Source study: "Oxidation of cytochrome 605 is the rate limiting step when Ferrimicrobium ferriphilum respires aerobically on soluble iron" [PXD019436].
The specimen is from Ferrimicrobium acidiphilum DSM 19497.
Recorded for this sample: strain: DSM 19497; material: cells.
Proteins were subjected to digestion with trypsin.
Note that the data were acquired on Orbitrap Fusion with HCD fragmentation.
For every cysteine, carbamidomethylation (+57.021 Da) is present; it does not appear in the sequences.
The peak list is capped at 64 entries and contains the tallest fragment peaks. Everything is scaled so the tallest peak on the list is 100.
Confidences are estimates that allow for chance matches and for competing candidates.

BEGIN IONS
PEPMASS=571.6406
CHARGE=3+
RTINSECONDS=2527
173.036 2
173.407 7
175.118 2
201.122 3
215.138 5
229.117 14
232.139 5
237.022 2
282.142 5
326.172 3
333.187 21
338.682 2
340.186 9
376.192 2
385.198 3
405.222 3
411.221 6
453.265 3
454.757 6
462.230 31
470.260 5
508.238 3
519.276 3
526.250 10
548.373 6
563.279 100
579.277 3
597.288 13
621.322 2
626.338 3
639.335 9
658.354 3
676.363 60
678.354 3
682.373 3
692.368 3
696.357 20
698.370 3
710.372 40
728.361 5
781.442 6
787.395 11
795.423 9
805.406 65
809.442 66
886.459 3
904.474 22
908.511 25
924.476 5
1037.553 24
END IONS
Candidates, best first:
  IPEIADAVVEITETGR (confidence 99%)
Mods: none | Error: +0.4 ppm | Backbone bonds with an ion: 12 of 15 | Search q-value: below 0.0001 | Protein match: ATP phosphoribosyltransferase (hisG, A0A0D8FT84) | Location: 152-167 | Taxon: Ferrimicrobium acidiphilum | Precursor neutral mass: 1711.900 Da | Order taken from the database: I1-E3, A5-D6
Explained peaks: y1 at 175.118; internal VE-CO at 201.122; internal IT at 215.138; internal VE at 229.117; y2 at 232.139; y5++ at 282.142; y3 at 333.187; y6++ at 338.682; b3 at 340.186; internal PEIA at 411.221; b4 at 453.265; y4 at 462.230; internal PEIAD at 526.250; y5 at 563.279; internal PEIADA at 597.288; b6-H2O at 621.322; b6 at 639.335; y6-H2O at 658.354; y6 at 676.363; y13-H2O++ at 678.354; a7 at 682.373; b7-H2O at 692.368; b7 at 710.372; a8 at 781.442; y7-H2O at 787.395; y7 at 805.406; b8 at 809.442; y8-H2O at 886.459; y8 at 904.474; b9 at 908.511; b10 at 1037.553